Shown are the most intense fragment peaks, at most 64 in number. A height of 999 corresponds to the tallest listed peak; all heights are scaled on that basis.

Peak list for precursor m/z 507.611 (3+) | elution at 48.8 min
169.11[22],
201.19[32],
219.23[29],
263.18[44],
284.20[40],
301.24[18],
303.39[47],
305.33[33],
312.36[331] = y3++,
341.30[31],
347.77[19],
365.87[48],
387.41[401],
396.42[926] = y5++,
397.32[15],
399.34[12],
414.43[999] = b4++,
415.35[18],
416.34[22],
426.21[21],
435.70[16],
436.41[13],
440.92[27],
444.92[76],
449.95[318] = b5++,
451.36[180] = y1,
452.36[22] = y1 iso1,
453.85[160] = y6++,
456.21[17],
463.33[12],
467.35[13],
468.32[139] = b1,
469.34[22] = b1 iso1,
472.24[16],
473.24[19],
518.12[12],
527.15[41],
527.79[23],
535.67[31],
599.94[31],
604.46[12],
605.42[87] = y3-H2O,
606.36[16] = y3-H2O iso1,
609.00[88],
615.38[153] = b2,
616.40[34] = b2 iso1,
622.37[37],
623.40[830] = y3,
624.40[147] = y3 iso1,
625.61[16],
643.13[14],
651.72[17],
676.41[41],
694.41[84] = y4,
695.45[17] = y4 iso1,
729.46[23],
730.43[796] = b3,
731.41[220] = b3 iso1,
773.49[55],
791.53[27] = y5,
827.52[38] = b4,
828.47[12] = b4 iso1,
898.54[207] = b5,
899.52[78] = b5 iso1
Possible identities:
1) [iTRAQ8plex]-YFDPAN[Deamidated]GK[iTRAQ8plex] (strong, 95%)
Modified residues: an iTRAQ 8-plex tag on the N-terminus, deamidation on N6 and an iTRAQ 8-plex tag on K8
Cleavages seen: 6 of 7
Residues whose order the peaks leave open: N6-G7

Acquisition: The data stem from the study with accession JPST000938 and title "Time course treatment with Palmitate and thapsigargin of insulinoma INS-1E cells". The origin of the sample is Rattus rattus. Conditions of this sample: material: INS-1E insulinoma cells; strain: INS-1E. Cleaved with trypsin. The mass spectrometer used was LTQ Orbitrap Velos, with CID as the fragmentation method. MS2 resolution: low (0.5 m/z tolerance).